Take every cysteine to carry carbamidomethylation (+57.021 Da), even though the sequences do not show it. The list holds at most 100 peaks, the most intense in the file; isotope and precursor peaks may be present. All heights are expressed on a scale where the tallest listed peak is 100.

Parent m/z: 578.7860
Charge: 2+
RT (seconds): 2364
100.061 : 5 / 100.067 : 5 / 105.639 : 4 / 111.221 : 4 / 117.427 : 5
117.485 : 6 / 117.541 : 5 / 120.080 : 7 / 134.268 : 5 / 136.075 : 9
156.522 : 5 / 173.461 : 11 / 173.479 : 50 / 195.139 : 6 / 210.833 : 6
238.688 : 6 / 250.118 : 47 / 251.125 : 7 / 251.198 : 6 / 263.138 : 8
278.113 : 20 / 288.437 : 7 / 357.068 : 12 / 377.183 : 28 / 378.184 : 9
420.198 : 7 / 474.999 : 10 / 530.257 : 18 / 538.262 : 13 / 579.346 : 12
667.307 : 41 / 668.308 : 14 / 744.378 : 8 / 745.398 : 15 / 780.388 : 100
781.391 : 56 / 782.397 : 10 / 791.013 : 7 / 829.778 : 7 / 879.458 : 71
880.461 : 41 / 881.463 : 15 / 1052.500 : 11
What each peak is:
538.262	y4+
667.307	y5+
780.388	y6+
879.458	y7+
278.113	b2+
377.183	b3+
250.118	a2+
263.138	internal YV
120.080	imm(F)
136.075	imm(Y)
251.125	a2+ isotope
378.184	b3+ isotope
668.308	y5+ isotope
781.391	y6+ isotope
782.397	y6+ 2nd isotope
880.461	y7+ isotope
881.463	y7+ 2nd isotope
Proposed peptide: NYVIESFER
Confidence in the match: near certain
Modified residues: none
Chemical formula: C52H77N13O17
Error: +1.2 ppm
Share of listed intensity explained: 67%
Bond coverage: 4 of 8
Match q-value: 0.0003
Source protein: Methylthioribose-1-phosphate isomerase (mri1, B6K4Q2)
Species: Schizosaccharomyces japonicus
Stretches of unproven order: N1-Y2, S6-R9

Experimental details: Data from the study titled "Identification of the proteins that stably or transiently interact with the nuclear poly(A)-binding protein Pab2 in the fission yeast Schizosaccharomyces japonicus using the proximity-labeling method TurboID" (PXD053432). Sample from Schizosaccharomyces japonicus. Conditions of this sample: material: vegetative cells; genotype: Pab2-TurboID fusion; treatment: bait: Pab2-TurboID proximity labeling; extract: streptavidin enrichment of biotinylated proteins. The peptides result from digestion with trypsin. Fragmentation: HCD; instrument: Orbitrap Fusion.